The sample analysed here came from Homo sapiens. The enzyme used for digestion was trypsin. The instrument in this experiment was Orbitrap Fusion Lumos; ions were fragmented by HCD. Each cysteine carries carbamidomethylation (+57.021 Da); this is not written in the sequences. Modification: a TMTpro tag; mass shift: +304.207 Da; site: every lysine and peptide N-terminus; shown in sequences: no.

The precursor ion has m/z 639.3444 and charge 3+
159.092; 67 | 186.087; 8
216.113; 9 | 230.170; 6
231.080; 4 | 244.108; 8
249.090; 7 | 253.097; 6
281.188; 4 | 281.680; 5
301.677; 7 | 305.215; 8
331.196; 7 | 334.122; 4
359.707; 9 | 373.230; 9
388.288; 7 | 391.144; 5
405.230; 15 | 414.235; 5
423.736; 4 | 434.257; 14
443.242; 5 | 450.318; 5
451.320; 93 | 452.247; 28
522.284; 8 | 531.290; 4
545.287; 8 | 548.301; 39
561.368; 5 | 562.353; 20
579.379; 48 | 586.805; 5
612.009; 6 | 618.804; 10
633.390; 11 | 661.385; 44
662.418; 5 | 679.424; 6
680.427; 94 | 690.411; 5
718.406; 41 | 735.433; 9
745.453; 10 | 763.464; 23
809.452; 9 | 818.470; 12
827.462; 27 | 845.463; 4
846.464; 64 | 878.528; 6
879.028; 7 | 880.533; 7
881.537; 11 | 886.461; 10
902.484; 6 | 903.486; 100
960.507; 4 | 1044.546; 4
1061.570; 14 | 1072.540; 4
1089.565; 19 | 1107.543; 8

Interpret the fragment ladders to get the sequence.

Neutral mass 1915.011 Da (precursor m/z 639.3444, 3+).

For the y series, read from the C-terminus and start from water plus a proton (19.018):
y1 451.320: +432.302 = K(+304.21)
y2 579.379: +128.059 = Q
y3 680.427: +101.048 = T
y4 827.462: +147.035 = M(+15.99)
Last y -> MH+ (whole peptide): 1088.56 = a gap (residues unknown)

b series from the N-terminal end, starting value H+ (1.007):
b1 434.257: +433.250 = E with the terminal +304.21
b2 548.301: +114.044 = N
b3 661.385: +113.084 = L/I
b4 718.406: +57.021 = G
b5 846.464: +128.058 = Q
b6 903.486: +57.022 = G
b7 1089.565: +186.079 = W

So the match is ENLGQGWM[Oxidation]TQK, and its mass works out to 1915.012 Da. Telling L from I takes more than these masses.

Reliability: near certain
Marked peaks: b6 (903.486) | y3 (680.427) | y1 (451.320) | Imm-W (159.092) | b5 (846.464) | y2 (579.379) | b3 (661.385) | b4 (718.406) | b2 (548.301) | y4 (827.462) | y4-CH4SO (763.464) | y2-NH3 (562.353) | b7 (1089.565) | y4-H2O++ (405.230) | a7 (1061.570) | b1 (434.257) | a5 (818.470) | a3 (633.390) | b6-NH3 (886.461) | y4-H2O (809.452) | GW-CO internal (216.113) | intact tag (305.215) | GQ internal (186.087) | GW internal (244.108) | M[Oxidation]T internal (249.090) | y3-H2O (662.418) | y2-NH3++ (281.680) | y4++ (414.235) | y2-H2O (561.368) | a4 (690.411) | GWM[Oxidation] internal (391.144) | WM[Oxidation] internal (334.122) | M[Oxidation]T-H2O internal (231.080) | b7-NH3 (1072.540)